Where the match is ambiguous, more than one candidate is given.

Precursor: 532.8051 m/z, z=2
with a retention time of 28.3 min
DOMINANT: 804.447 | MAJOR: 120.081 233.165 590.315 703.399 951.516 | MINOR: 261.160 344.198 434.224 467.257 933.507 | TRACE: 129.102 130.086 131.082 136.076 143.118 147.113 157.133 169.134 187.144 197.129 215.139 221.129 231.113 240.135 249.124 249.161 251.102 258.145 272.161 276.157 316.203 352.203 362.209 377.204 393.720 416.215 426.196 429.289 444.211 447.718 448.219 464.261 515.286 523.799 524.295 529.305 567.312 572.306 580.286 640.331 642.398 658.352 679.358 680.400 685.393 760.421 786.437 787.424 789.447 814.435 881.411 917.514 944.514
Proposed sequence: IFTIGVGTEK
Confidence: 99%
Explained intensity: 86% | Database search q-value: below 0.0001 | Protein match: von Willebrand factor type A (Celly_1143, F0RFM3) | Position in protein: 221-230 | Protein's organism: Cellulophaga lytica | Observed mass: 1063.596 Da
Explained peaks:
* 120.081 = immonium F
* 129.102 = y1-H2O
* 130.086 = y1-NH3
* 147.113 = y1
* 187.144 = int. TI-CO
* 197.129 = int. TI-H2O
* 215.139 = int. TI
* 221.129 = int. FT-CO
* 231.113 = int. FT-H2O
* 233.165 = a2
* 249.124 = int. FT
* 258.145 = y2-H2O
* 261.160 = b2
* 272.161 = int. TIG
* 276.157 = y2
* 344.198 = b3-H2O
* 352.203 = y7(2+)
* 362.209 = b3
* 377.204 = y3
* 393.720 = y8-H2O(2+)
* 416.215 = y4-H2O
* 434.224 = y4
* 467.257 = y9-H2O(2+)
* 515.286 = y5-H2O
* 523.799 = p-H2O(2+)
* 524.295 = p-NH3(2+)
* 572.306 = y6-H2O
* 590.315 = y6
* 685.393 = y7-H2O
* 703.399 = y7
* 786.437 = y8-H2O
* 787.424 = y8-NH3
* 789.447 = b8
* 804.447 = y8
* 933.507 = y9-H2O
* 951.516 = y9

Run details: Organisms in this study: Cellulophaga lytica and Pseudosulfitobacter pseudonitzschiae. Recorded for this sample: material: cells from agar colonies; medium: RMAR agar (1.2% agar). For digestion, trypsin was used. Spectra from Orbitrap Exploris 480, fragmentation method HCD.